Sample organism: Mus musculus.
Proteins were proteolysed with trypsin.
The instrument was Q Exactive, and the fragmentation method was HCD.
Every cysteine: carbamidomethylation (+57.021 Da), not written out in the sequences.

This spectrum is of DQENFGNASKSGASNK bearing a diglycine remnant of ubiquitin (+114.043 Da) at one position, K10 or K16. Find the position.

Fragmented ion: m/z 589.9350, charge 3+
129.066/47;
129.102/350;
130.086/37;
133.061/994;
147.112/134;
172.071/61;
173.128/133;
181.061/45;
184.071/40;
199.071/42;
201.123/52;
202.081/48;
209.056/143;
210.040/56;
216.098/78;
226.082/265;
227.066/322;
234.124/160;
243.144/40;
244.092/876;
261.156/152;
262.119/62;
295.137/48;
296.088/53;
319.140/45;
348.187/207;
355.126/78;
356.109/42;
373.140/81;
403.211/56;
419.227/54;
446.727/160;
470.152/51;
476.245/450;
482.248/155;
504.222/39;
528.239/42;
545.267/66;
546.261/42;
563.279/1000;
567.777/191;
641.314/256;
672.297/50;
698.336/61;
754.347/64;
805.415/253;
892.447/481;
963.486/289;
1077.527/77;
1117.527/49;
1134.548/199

Modification at K10 explains y3 at 348.187, y5 at 476.245 and y6 at 563.279; modification at K16 does not. The site turns out to be K10: DQENFGNASK[GG]SGASNK.

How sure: 99%
Ion assignments: 147.112: y1, 261.156: y2, 348.187: y3, 419.227: y4, 476.245: y5, 563.279: y6, 805.415: y7, 403.211: y7 2+, 892.447: y8, 446.727: y8 2+, 963.486: y9, 482.248: y9 2+, 1077.527: y10, 1134.548: y11, 567.777: y11 2+, 641.314: y12 2+, 698.336: y13 2+, 244.092: b2, 373.140: b3, 129.102: y1-H2O, 130.086: y1-NH3, 243.144: y2-H2O, 545.267: y6-H2O, 1117.527: y11-NH3, 754.347: y14-NH3 2+, 226.082: b2-H2O, 227.066: b2-NH3, 355.126: b3-H2O, 356.109: b3-NH3, 470.152: b4-NH3, 216.098: a2, 129.066: internal GA, 172.071: internal GN, 184.071: internal SN-H2O, 202.081: internal SN, 234.124: internal NF-CO, 262.119: internal NF, 319.140: internal NFG